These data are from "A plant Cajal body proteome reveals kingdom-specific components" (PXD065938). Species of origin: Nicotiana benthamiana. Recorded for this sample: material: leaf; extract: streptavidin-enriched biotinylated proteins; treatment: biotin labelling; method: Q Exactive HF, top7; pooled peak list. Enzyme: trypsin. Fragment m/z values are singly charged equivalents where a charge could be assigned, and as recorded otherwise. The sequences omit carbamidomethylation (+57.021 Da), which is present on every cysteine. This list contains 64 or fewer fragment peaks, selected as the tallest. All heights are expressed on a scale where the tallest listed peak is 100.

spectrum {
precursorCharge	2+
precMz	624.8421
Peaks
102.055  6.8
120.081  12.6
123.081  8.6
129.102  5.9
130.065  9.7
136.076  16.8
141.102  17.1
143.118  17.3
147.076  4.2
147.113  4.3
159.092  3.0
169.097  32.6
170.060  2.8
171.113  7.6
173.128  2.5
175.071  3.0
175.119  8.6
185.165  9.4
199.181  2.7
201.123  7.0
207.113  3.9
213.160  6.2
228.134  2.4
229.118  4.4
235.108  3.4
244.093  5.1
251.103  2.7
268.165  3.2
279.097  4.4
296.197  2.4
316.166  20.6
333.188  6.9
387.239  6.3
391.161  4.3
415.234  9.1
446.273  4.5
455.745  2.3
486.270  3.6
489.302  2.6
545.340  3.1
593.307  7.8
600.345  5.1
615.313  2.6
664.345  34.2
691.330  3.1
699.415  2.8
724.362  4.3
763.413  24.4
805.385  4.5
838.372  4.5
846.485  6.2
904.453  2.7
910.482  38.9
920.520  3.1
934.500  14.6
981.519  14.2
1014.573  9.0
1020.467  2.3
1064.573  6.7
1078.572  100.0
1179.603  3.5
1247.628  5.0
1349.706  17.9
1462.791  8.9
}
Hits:
* GIPAFVAM(+15.99)LGTR	99%
Modifications: oxidation on M8 | Elemental formula: C56H93N15O15S | Theoretical neutral mass: 1247.6696 Da | Precursor error: +0.0 ppm | Intensity explained: 64% | Order taken from the database: G1-I2, G10-T11
Peaks accounted for: 175.119 = y1, 333.188 = y3, 446.273 = y4, 593.307 = y5, 664.345 = y6, 763.413 = y7, 910.482 = y8, 455.745 = y8(2+), 981.519 = y9, 1078.572 = y10, 171.113 = b2, 268.165 = b3, 486.270 = b5, 600.345 = y6-CH4SO, 699.415 = y7-CH4SO, 846.485 = y8-CH4SO, 1014.573 = y10-CH4SO, 143.118 = a2, 141.102 = PA-CO internal, 169.097 = PA internal, 316.166 = PAF internal, 415.234 = PAFV internal, 120.081 = immonium F